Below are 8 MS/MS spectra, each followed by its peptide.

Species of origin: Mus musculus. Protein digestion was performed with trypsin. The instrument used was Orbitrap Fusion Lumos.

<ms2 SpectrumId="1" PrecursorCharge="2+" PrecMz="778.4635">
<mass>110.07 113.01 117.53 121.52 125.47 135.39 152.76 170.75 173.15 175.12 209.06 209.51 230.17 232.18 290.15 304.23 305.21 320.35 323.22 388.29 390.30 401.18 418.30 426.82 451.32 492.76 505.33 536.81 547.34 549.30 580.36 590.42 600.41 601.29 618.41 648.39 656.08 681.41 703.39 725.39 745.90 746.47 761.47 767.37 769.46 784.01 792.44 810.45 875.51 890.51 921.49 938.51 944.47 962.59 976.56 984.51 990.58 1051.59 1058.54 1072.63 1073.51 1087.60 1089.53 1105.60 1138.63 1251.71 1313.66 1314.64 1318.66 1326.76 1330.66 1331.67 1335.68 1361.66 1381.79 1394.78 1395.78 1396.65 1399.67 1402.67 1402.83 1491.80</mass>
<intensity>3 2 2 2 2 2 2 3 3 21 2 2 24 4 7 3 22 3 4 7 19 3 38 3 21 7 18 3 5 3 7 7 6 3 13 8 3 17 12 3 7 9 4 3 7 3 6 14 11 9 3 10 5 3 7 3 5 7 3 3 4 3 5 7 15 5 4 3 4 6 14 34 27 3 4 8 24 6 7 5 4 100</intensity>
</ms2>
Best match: [TMTpro]-LSLQETEK[TMTpro] [99%]
Modifications: a TMTpro tag on the N-terminus and a TMTpro tag on K8; Chemical formula: C56[13C]14H120N12[15N]4O22; Share of listed intensity explained: 37%; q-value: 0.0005
Peak annotations: 451.32 y1 +K[TMTpro], 580.36 y2 +E, 681.41 y3 +T, 810.45 y4 +E, 938.51 y5 +Q, 1051.59 y6 +L, 1138.63 y7 +S, 418.30 b1 +[TMTpro]-L, 505.33 b2 +S, 618.41 b3 +L, 746.47 b4 +Q, 875.51 b5 +E, 976.56 b6 +T, 1105.60 b7 +E, 792.44 y4-H2O, 921.49 y5-NH3, 600.41 b3-H2O, 1087.60 b7-H2O, 390.30 a1, 590.42 a3, 769.46 precursor-H2O++, 305.21 cleaved tag

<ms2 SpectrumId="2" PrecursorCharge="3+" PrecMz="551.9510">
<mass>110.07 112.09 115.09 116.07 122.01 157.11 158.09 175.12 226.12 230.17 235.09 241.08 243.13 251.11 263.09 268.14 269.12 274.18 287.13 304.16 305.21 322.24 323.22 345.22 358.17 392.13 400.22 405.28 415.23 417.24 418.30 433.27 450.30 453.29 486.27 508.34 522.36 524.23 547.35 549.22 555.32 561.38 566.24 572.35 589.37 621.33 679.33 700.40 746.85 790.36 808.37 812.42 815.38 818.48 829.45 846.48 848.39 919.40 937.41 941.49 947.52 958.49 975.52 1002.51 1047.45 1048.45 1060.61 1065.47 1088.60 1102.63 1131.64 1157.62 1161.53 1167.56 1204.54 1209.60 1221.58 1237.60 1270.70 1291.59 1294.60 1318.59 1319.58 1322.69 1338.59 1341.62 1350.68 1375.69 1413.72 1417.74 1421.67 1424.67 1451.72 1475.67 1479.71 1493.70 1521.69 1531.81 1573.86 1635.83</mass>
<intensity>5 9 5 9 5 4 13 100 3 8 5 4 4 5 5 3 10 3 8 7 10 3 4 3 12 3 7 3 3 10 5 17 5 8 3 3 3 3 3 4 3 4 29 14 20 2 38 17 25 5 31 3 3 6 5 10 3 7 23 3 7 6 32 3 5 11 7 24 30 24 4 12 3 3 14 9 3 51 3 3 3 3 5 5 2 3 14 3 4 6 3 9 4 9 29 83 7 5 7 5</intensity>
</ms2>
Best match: [+304.2071]-QRQEELC[+45.9877]LER [90%]
Peak annotations: 175.12 y1 +R, 304.16 y2 +E, 417.24 y3 +L, 566.24 y4 +C[+45.9877], 679.33 y5 +L, 808.37 y6 +E, 937.41 y7 +E, 1065.47 y8 +Q, 1221.58 y9 +R, 433.27 b1 +[+304.2071]-Q, 589.37 b2 +R, 846.48 b4 +QE, 975.52 b5 +E, 1088.60 b6 +L, 1237.60 b7 +C[+45.9877], 1350.68 b8 +L, 157.11 y1-H2O, 158.09 y1-NH3, 287.13 y2-NH3, 400.22 y3-NH3, 549.22 y4-NH3, 790.36 y6-H2O, 919.40 y7-H2O, 1047.45 y8-H2O, 1048.45 y8-NH3, 524.23 y8-H2O++, 1204.54 y9-NH3, 572.35 b2-NH3, 700.40 b3-NH3, 829.45 b4-NH3, 415.23 b4-NH3++, 958.49 b5-NH3, 405.28 a1, 561.38 a2, 818.48 a4, 947.52 a5, 1060.61 a6, 1209.60 a7, 1322.69 a8, 235.09 internal LC[+45.9877]-CO, 243.13 internal EL, 263.09 internal LC[+45.9877], 392.13 internal ELC[+45.9877], 112.09 immonium R-NH3, 305.21 cleaved tag

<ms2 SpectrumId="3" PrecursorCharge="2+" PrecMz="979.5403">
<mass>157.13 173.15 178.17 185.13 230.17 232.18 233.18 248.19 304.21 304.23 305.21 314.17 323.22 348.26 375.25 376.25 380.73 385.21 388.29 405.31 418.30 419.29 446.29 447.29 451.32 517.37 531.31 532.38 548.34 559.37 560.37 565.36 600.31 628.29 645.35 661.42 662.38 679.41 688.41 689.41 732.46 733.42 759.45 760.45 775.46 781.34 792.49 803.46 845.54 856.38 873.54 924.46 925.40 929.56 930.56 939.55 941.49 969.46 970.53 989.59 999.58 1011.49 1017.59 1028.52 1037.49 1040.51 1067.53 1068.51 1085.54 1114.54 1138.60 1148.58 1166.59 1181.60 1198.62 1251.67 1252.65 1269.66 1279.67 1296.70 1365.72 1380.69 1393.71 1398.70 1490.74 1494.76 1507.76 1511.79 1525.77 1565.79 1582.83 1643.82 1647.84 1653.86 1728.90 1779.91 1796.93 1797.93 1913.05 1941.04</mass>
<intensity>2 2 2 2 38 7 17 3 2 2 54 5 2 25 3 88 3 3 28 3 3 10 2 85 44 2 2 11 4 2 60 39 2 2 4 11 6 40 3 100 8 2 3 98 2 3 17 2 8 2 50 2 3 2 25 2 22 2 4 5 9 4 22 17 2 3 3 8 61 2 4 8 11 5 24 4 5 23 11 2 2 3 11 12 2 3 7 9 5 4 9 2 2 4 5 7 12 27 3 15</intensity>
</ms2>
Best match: [+304.2071]-AALEALGSC[+45.9877]LNNK[+304.2071] [90%]
Peak annotations: 451.32 y1 +K[+304.2071], 565.36 y2 +N, 679.41 y3 +N, 792.49 y4 +L, 941.49 y5 +C[+45.9877], 1028.52 y6 +S, 1085.54 y7 +G, 1198.62 y8 +L, 1269.66 y9 +A, 1398.70 y10 +E, 1511.79 y11 +L, 1582.83 y12 +A, 376.25 b1 +[+304.2071]-A, 447.29 b2 +A, 560.37 b3 +L, 689.41 b4 +E, 760.45 b5 +A, 873.54 b6 +L, 930.56 b7 +G, 1017.59 b8 +S, 1166.59 b9 +C[+45.9877], 1279.67 b10 +L, 1393.71 b11 +N, 1507.76 b12 +N, 548.34 y2-NH3, 662.38 y3-NH3, 775.46 y4-NH3, 924.46 y5-NH3, 1011.49 y6-NH3, 1067.53 y7-H2O, 1068.51 y7-NH3, 1181.60 y8-NH3, 1252.65 y9-NH3, 1380.69 y10-H2O, 1494.76 y11-NH3, 1565.79 y12-NH3, 999.58 b8-H2O, 1148.58 b9-H2O, 1490.74 b12-NH3, 348.26 a1, 419.29 a2, 532.38 a3, 661.42 a4, 732.46 a5, 845.54 a6, 989.59 a8, 1138.60 a9, 1251.67 a10, 1365.72 a11, 970.53 precursor-H2O++, 157.13 internal AL-CO, 185.13 internal AL, 314.17 internal ALE, 385.21 internal ALEA, 305.21 cleaved tag

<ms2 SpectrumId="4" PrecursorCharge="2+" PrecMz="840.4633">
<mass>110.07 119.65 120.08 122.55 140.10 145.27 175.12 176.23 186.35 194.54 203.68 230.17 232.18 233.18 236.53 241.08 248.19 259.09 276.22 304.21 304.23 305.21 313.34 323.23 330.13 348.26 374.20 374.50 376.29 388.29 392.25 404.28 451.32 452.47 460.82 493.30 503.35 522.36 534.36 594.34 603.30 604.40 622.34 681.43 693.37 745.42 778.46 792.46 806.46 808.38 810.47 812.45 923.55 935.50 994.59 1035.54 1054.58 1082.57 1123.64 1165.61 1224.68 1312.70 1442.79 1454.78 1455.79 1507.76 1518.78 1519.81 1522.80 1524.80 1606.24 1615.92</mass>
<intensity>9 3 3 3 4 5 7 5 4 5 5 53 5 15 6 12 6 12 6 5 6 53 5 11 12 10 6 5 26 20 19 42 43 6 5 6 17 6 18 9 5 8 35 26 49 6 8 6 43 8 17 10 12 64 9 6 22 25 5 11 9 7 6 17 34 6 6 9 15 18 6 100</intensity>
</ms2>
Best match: [TMTpro]-STEALEFM[Oxidation]K[TMTpro] [99%]
Modifications: a TMTpro tag on the N-terminus, oxidation on M8 and a TMTpro tag on K9; Chemical formula: C62[13C]14H124N12[15N]4O23S; Share of listed intensity explained: 45%; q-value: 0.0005
Peak annotations: 451.32 y1 +K[TMTpro], 745.42 y3 +FM[Oxidation], 392.25 b1 +[TMTpro]-S, 493.30 b2 +T, 622.34 b3 +E, 693.37 b4 +A, 806.46 b5 +L, 935.50 b6 +E, 1082.57 b7 +F, 534.36 y2-CH4SO, 681.43 y3-CH4SO, 810.47 y4-CH4SO, 923.55 y5-CH4SO, 994.59 y6-CH4SO, 1123.64 y7-CH4SO, 1224.68 y8-CH4SO, 1165.61 b8-CH4SO, 594.34 a3, 778.46 a5, 1054.58 a7, 120.08 immonium F, 305.21 cleaved tag

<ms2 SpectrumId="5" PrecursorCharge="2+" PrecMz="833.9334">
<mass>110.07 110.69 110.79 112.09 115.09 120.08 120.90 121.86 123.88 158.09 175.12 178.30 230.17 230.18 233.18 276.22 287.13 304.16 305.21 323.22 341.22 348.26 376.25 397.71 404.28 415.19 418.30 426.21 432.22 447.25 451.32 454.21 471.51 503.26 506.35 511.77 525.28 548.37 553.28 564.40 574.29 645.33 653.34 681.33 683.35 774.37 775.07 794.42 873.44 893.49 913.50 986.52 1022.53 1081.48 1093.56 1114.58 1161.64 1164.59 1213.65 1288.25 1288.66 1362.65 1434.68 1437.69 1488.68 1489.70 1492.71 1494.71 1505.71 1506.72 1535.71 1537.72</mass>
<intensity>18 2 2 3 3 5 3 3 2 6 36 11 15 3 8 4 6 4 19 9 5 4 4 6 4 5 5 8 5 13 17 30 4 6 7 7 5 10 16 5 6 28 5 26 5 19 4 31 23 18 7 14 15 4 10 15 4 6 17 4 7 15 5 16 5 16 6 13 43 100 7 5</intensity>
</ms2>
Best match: [+304.2071]-C[+45.9877]VQLVEAAAQER [90%]
Peak annotations: 175.12 y1 +R, 304.16 y2 +E, 432.22 y3 +Q, 503.26 y4 +A, 574.29 y5 +A, 645.33 y6 +A, 774.37 y7 +E, 873.44 y8 +V, 986.52 y9 +L, 1114.58 y10 +Q, 1213.65 y11 +V, 454.21 b1 +[+304.2071]-C[+45.9877], 553.28 b2 +V, 681.33 b3 +Q, 794.42 b4 +L, 893.49 b5 +V, 1022.53 b6 +E, 1093.56 b7 +A, 1164.59 b8 +A, 158.09 y1-NH3, 287.13 y2-NH3, 415.19 y3-NH3, 426.21 a1, 525.28 a2, 653.34 a3, 341.22 internal VQL, 112.09 immonium R-NH3, 305.21 cleaved tag

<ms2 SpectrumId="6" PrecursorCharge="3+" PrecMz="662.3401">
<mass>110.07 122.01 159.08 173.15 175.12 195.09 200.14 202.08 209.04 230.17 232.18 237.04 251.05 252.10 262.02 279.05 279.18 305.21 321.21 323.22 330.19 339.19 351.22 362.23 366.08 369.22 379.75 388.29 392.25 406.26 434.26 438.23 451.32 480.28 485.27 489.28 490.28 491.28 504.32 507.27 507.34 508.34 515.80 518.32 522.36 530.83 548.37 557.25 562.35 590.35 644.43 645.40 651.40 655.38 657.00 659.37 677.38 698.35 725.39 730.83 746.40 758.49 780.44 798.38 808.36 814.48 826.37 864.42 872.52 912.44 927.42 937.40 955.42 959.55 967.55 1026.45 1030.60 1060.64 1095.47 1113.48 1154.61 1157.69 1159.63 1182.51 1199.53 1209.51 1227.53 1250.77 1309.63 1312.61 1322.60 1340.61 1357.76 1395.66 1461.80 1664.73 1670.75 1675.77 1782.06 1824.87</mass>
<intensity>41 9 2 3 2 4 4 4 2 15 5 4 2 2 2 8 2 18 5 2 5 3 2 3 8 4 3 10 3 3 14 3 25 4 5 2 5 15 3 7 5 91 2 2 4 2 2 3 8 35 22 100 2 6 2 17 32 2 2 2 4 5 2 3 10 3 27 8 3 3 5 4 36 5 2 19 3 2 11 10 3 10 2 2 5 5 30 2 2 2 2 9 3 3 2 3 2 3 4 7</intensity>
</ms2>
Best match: [+304.2071]-EGVSC[+45.9877]EASNIHGK[+304.2071] [90%]
Peak annotations: 451.32 y1 +K[+304.2071], 508.34 y2 +G, 645.40 y3 +H, 758.49 y4 +I, 379.75 y4++, 872.52 y5 +N, 959.55 y6 +S, 480.28 y6++, 1030.60 y7 +A, 515.80 y7++, 1159.63 y8 +E, 1395.66 y10 +SC[+45.9877], 434.26 b1 +[+304.2071]-E, 491.28 b2 +G, 590.35 b3 +V, 677.38 b4 +S, 826.37 b5 +C[+45.9877], 955.42 b6 +E, 1026.45 b7 +A, 1113.48 b8 +S, 1227.53 b9 +N, 1340.61 b10 +I, 659.37 b4-H2O, 808.36 b5-H2O, 937.40 b6-H2O, 1095.47 b8-H2O, 1209.51 b9-H2O, 1322.60 b10-H2O, 730.83 b11-NH3++, 406.26 a1, 562.35 a3, 798.38 a5, 927.42 a6, 1199.53 a9, 1312.61 a10, 159.08 internal AS, 195.09 internal HG, 202.08 internal SN, 209.04 internal SC[+45.9877]-CO, 237.04 internal SC[+45.9877], 251.05 internal C[+45.9877]E-CO, 279.05 internal C[+45.9877]E, 366.08 internal SC[+45.9877]E, 110.07 immonium H, 305.21 cleaved tag

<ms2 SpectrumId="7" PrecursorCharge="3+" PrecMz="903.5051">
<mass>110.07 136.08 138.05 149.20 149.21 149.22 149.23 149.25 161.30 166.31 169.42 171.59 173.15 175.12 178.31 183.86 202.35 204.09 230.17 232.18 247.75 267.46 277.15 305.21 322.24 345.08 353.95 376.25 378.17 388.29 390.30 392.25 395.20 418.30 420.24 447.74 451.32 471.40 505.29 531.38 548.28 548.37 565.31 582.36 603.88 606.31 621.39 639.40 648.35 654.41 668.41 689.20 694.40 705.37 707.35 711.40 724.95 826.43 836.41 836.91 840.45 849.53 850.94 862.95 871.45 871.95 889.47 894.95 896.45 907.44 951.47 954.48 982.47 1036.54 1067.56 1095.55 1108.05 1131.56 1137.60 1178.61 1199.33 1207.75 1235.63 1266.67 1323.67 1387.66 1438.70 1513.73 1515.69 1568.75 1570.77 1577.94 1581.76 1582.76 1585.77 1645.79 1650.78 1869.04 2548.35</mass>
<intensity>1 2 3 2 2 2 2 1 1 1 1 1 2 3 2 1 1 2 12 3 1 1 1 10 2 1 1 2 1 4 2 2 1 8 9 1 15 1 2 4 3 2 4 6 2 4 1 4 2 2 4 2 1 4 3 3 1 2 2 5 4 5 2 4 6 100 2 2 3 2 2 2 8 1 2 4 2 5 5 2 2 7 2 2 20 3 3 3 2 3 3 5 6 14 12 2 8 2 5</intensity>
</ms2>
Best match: [TMTpro]-LIK[TMTpro]EDQLEYQEEMK[TMTpro] [99%]
Modifications: a TMTpro tag on the N-terminus, a TMTpro tag on K3 and a TMTpro tag on K14; Chemical formula: C102[13C]21H201N21[15N]6O37S; Share of listed intensity explained: 19%; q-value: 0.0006
Peak annotations: 451.32 y1 +K[TMTpro], 582.36 y2 +M, 711.40 y3 +E, 840.45 y4 +E, 1131.56 y6 +YQ, 418.30 b1 +[TMTpro]-L, 531.38 b2 +I, 1207.75 b5 +K[TMTpro]ED, 668.41 b6++ +Q, 724.95 b7++ +L, 1577.94 b8 +E, 1869.04 b10 +YQ, 951.47 y5-NH3, 1137.60 y13-NH3++, 390.30 a1, 136.08 immonium Y, 305.21 cleaved tag

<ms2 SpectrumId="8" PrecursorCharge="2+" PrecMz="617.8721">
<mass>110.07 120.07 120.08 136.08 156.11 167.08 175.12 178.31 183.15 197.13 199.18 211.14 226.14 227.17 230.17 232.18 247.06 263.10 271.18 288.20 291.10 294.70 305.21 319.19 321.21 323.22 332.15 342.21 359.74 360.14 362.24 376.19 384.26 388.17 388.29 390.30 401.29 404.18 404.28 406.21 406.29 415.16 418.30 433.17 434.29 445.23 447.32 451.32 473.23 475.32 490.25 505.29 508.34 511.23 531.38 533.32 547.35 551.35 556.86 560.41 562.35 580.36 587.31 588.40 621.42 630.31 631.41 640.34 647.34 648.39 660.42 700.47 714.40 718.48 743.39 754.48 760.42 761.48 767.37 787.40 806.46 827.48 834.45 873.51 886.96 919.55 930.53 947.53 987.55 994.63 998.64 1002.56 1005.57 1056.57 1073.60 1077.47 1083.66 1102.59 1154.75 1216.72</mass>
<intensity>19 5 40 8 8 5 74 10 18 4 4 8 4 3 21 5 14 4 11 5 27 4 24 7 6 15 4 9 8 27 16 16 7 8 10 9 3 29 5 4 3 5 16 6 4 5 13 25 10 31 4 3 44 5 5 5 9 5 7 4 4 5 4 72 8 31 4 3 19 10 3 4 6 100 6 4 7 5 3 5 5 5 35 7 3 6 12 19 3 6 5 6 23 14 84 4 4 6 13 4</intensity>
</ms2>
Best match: [+304.2071]-GILPC[+45.9877]LLR [90%]
Peak annotations: 175.12 y1 +R, 288.20 y2 +L, 401.29 y3 +L, 647.34 y5 +PC[+45.9877], 760.42 y6 +L, 873.51 y7 +I, 362.24 b1 +[+304.2071]-G, 475.32 b2 +I, 588.40 b3 +L, 834.45 b5 +PC[+45.9877], 947.53 b6 +L, 271.18 y2-NH3, 384.26 y3-NH3, 630.31 y5-NH3, 743.39 y6-NH3, 447.32 a2, 560.41 a3, 806.46 a5, 919.55 a6, 360.14 internal LPC[+45.9877], 473.23 internal ILPC[+45.9877], 305.21 cleaved tag